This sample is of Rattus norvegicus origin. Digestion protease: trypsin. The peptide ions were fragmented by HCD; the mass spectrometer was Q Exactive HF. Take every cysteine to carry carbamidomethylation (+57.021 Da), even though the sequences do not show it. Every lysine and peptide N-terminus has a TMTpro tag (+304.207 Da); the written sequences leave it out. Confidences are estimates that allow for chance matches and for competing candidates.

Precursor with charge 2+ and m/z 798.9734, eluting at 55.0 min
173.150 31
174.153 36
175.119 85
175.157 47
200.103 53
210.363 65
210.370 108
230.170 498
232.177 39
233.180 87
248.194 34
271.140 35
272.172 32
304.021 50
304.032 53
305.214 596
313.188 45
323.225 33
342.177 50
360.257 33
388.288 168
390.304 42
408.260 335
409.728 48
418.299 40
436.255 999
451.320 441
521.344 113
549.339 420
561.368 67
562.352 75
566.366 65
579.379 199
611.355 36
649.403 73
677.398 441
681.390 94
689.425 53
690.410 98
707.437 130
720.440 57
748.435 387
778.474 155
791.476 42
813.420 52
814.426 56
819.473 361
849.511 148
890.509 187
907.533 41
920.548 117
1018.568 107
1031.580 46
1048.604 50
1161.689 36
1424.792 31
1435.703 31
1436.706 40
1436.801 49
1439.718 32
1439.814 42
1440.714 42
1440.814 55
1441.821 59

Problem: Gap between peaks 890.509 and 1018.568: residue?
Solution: Taking the difference yields 128.059, in agreement with glutamine (Q), residue mass 128.059.

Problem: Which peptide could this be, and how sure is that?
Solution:
- MIQAAAQQK 0.99

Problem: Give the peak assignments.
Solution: internal QA 200.103; internal QAA 271.140; whole tag 305.214; internal IQA 313.188; internal QAAA 342.177; a1 408.260; b1 436.255; y1 451.320; a2 521.344; b2 549.339; y2-H2O 561.368; y2-NH3 562.352; y2 579.379; a3 649.403; b3 677.398; y3-H2O 689.425; y3-NH3 690.410; y3 707.437; a4 720.440; b4 748.435; y4 778.474; a5 791.476; b5 819.473; y5 849.511; b6 890.509; y6 920.548; b7 1018.568; y7-NH3 1031.580; y7 1048.604; y8 1161.689

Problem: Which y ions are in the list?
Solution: y1, y2, y3, y4, y5, y6, y7 and y8.

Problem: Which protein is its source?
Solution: Sedoheptulokinase (Shpk, A6HGI8), residues 352 to 360.

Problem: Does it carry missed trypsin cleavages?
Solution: There are none.